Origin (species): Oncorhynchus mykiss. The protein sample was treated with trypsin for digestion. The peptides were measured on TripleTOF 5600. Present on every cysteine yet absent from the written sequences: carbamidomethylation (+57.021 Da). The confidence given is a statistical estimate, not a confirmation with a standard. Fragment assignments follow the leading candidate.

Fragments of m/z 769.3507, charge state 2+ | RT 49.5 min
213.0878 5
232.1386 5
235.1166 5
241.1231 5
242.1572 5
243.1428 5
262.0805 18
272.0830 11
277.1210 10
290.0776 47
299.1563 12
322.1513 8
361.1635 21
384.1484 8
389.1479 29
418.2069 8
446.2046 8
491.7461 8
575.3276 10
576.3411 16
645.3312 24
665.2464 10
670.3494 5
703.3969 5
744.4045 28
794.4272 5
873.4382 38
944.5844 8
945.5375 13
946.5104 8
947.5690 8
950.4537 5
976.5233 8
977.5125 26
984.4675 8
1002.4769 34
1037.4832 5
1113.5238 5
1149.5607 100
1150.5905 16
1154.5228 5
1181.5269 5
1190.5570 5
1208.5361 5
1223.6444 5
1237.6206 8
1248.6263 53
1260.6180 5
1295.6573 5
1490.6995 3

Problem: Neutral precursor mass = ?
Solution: 1536.687 Da, where the mass equals 2 times (m/z − 1.00728).

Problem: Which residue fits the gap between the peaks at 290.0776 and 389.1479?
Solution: Observed 99.0703, residue mass 99.0684, matched to valine (V).

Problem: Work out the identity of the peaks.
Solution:
ion	m/z
a2+	262.08
b2+	290.08
b3+	389.15
y4+	418.21
y6+	645.33
y7+	744.40
y8+	873.44
y9-H2O+	984.47
y9+	1002.48
y10+	1149.56
y11+	1248.63

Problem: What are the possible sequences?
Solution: CEVFEEVQVGGER (0.99)

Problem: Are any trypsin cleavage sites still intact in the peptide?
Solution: Zero.

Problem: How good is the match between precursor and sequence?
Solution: Calculated m/z 769.3512 implies an error of -0.7 ppm.

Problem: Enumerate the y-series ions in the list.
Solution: y4, y6, y7, y8, y9, y10 and y11.

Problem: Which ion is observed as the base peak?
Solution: m/z 1149.5607 is labelled y10+, which refers to the last 10 residues (FEEVQVGGER), charge 1+.